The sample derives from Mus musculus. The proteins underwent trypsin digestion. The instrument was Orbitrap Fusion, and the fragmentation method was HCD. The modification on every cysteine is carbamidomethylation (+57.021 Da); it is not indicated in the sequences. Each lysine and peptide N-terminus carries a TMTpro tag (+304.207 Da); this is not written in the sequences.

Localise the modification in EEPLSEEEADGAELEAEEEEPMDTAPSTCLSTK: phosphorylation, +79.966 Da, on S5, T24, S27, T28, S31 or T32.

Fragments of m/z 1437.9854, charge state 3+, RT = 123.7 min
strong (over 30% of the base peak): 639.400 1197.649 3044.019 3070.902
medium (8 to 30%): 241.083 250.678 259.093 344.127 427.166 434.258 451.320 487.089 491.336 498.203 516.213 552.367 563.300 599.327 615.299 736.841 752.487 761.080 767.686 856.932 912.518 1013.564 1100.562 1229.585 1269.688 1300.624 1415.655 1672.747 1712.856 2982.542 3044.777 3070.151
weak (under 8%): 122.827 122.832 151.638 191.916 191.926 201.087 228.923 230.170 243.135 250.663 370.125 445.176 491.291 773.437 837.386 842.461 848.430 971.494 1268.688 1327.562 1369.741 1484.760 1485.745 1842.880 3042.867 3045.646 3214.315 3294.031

y13^2 at 856.932, y11 at 1484.760 and y13 at 1712.856 can be explained by S5 but not by T24. For y8^2 at 599.327, y8 at 1197.649 and y13 at 1712.856, S5 gives a match and placement on S27 gives none. On the basis of y8^2 at 599.327, y8 at 1197.649 and y13 at 1712.856, the site that fits is S5, not T28. The site is S5, that is, EEPLS[Phospho]EEEADGAELEAEEEEPMDTAPSTCLSTK.

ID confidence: 0.99
Marked peaks: y1 451.320; y2 552.367; y3 639.400; y4 752.487; y5 912.518; y6 1013.564; y8 1197.649; y8^2 599.327; y9 1268.688; y10 1369.741; y11 1484.760; y13 1712.856; y13^2 856.932; b1 434.258; b2 563.300; b4 773.437; b8 1327.562; b5-H3PO4 842.461; b6-H3PO4 971.494; b8-H3PO4 1229.585; b9-H3PO4 1300.624; b10-H3PO4 1415.655; b13-H3PO4 1672.747; int(EA) 201.087; int(EE-H2O) 241.083; int(EL) 243.135; int(EE) 259.093; int(PMD) 344.127; int(PMDT) 445.176; int(PMDTA) 516.213; y9+i 1269.688